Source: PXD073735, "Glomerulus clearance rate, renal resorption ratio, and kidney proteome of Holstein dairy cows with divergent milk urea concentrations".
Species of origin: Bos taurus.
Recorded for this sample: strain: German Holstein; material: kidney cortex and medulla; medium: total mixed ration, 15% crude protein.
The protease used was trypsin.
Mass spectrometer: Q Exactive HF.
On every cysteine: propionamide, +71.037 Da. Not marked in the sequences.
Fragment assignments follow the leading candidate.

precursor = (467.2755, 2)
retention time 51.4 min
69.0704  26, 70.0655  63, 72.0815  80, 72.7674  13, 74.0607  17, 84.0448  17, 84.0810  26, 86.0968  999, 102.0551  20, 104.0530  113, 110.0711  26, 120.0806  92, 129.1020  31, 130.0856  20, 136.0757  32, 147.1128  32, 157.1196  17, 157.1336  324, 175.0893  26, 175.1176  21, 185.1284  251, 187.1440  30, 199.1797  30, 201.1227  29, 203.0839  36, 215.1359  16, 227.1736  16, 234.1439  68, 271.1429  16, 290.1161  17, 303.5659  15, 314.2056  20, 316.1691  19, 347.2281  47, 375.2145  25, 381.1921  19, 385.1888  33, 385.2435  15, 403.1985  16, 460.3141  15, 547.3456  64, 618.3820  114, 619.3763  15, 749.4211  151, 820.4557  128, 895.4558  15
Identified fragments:
y(1) +K	147.1128
y(2) +S	234.1439
y(3) +L	347.2281
y(4) +L	460.3141
y(5) +S	547.3456
y(6) +A	618.3820
y(7) +M	749.4211
y(7) 2+	375.2145
y(8) +A	820.4557
b(2) +IA	185.1284
b(3) +M	316.1691
y(1)-H2O	129.1020
y(1)-NH3	130.0856
a(2)	157.1336
internal AM-CO	175.0893
internal LL-CO	199.1797
internal SL	201.1227
internal AM	203.0839
internal LL	227.1736
internal MAS	290.1161
internal SLL	314.2056
internal ASLL	385.2435
internal MASL	403.1985
immonium K-NH3	84.0810
immonium L/I	86.0968
immonium M	104.0530
Likeliest peptide: IAMASLLSK, probability 0.99
PTMs: none; Elemental formula: C41H76N10O12S; Calculated mass: 932.5365 Da; Precursor error: -0.0 ppm; Backbone bonds with an ion: 8 of 8; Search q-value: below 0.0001; Protein: Solute carrier family 12 member 1 (SLC12A1, A0AAA9RWL3); Organism: Bos taurus; Observed mass: 932.536 Da; Stretches of unproven order: none